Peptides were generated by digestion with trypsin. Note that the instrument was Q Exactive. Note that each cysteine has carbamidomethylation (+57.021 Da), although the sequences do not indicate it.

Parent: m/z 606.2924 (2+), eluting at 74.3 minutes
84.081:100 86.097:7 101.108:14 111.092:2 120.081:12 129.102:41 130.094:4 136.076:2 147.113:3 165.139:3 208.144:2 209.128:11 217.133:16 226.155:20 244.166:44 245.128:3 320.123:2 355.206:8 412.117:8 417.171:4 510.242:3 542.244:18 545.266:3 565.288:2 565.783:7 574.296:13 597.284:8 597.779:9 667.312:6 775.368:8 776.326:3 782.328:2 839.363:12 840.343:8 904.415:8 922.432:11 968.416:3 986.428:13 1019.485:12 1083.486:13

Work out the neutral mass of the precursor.
Taking the proton mass 1.00728 off the m/z and then multiplying by 2 gives 1210.570 Da.

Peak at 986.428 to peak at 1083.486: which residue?
Between the peaks lies a gap of 97.058, matching proline (P), for which the residue mass is 97.053.

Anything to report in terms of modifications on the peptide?
Yes. Modification(s): oxidation on M7.

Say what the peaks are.
147.113 = y1, 244.166 = y2, 667.312 = y5, 986.428 = y8, 1083.486 = y9, 542.244 = y9(2+), 226.155 = b2, 968.416 = b8, 129.102 = y1-H2O, 775.368 = y7-CH4SO, 922.432 = y8-CH4SO, 1019.485 = y9-CH4SO, 510.242 = y9-CH4SO(2+), 208.144 = b2-H2O, 209.128 = b2-NH3, 904.415 = b8-CH4SO, 101.108 = a1, 574.296 = prec-CH4SO(2+), 597.284 = prec-H2O(2+), 597.779 = prec-NH3(2+), 217.133 = internal PF-CO, 245.128 = internal PF, 320.123 = internal FGD, 84.081 = immonium K-NH3, 120.081 = immonium F

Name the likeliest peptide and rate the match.
KPFGDFM[+15.9949]EPK, probability 99%

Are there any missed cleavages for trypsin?
None were missed.

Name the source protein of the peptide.
Peroxisome proliferator-activated receptor gamma (PPARG, P37231), residues 386 to 395.